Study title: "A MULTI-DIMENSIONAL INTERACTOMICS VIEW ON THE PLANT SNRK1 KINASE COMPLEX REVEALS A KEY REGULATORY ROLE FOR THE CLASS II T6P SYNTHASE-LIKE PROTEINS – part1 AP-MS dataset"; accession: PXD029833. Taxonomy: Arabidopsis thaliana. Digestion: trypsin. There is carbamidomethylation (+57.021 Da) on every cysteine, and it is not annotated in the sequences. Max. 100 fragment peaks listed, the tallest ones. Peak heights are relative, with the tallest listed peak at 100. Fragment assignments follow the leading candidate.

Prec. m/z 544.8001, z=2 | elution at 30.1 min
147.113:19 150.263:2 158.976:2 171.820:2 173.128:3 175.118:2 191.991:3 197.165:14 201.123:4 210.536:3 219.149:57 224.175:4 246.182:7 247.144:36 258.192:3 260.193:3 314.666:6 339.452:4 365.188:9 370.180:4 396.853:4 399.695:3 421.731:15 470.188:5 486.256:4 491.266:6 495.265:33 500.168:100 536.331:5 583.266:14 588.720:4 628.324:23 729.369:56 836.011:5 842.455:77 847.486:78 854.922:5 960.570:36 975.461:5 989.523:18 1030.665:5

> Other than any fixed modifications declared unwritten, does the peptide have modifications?
Modifications to report: none.

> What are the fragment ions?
{"147.113": "y1", "491.266": "y4", "628.324": "y5", "314.666": "y5++", "729.369": "y6", "365.188": "y6++", "842.455": "y7", "421.731": "y7++", "989.523": "y8", "495.265": "y8++", "247.144": "b2", "486.256": "y8-H2O++", "219.149": "a2"}

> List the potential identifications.
VFLTHCALK
ID confidence: very high

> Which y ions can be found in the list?
y1, y4, y5, y6, y7 and y8.

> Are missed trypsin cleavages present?
None were missed.